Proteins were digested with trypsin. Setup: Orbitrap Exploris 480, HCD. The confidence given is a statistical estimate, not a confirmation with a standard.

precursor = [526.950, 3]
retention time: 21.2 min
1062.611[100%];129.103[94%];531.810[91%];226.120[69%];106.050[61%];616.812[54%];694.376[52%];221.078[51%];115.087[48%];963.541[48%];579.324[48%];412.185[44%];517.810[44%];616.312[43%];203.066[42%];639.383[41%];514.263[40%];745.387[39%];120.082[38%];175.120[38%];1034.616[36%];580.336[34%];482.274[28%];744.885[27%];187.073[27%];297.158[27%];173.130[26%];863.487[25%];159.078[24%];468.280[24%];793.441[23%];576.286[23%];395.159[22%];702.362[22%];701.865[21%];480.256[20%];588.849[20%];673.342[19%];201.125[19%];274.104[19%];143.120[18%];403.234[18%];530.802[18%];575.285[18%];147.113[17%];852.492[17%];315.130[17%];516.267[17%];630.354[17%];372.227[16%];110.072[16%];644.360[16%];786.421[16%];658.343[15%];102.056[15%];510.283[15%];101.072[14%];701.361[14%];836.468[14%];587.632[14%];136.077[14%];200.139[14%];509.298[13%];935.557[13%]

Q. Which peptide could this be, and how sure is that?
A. AKFIREAFVPQADS
Conf.: secure

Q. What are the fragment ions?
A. 101.07 -> imm Q; 102.06 -> imm E; 106.05 -> y1; 120.08 -> imm F; 200.14 -> b2; 203.07 -> y2-H2O; 221.08 -> y2; 274.10 -> y3-H2O; 297.16 -> PQA internal; 315.13 -> QAD internal; 412.19 -> PQAD internal; 482.27 -> b8++; 531.81 -> b9++; 580.34 -> b10++; 616.81 -> y11++; 644.36 -> b11++; 745.39 -> y13-H2O++; 963.54 -> b8; 1034.62 -> a9; 1062.61 -> b9